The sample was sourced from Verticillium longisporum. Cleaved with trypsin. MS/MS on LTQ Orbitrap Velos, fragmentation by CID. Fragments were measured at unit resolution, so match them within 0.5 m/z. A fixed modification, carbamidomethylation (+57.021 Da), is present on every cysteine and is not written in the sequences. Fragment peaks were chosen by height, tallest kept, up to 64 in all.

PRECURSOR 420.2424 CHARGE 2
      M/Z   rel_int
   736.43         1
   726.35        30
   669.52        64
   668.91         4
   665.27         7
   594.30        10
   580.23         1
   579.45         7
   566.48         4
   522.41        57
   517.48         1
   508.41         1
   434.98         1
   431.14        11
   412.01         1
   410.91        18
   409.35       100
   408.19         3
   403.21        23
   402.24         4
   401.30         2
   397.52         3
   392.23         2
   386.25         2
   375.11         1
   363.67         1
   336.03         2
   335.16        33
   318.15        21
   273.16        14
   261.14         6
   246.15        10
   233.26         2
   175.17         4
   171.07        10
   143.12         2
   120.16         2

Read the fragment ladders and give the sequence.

The neutral mass is 838.470 Da for the 2+ precursor at m/z 420.2424.

Beginning at water plus a proton (19.018), read the y ions from the C-terminus:
y1 175.17: +156.15 = R
y2 246.15: +70.98 = A
y3 409.35: +163.20 = Y
y4 522.41: +113.06 = L/I
y5 669.52: +147.11 = F
y6 726.35: +56.83 = G
The whole peptide (MH+) lies 113.13 above the last y ion, matching L/I

In the b series, reading runs from the N-terminus and begins at a proton (1.007):
b2 171.07: +170.06 = maybe A + V, or G + L/I; order not shown
b3 318.15: +147.08 = F
b4 431.14: +112.99 = L/I
b5 594.30: +163.16 = Y
b6 665.27: +70.97 = A
Last b ion to MH+ minus water: 156.20 = R

Record: peptide LGFLYAR, matched; mass 838.470 Da, calculated. Note that the steps do not separate L from I.

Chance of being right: 99%
Matched peaks: 409.35 y3; 669.52 y5; 522.41 y4; 335.16 y5^2; 726.35 y6; 403.21 a4; 318.15 b3; 431.14 b4; 246.15 y2; 594.30 b5; 171.07 b2; 665.27 b6; 175.17 y1; 120.16 immonium F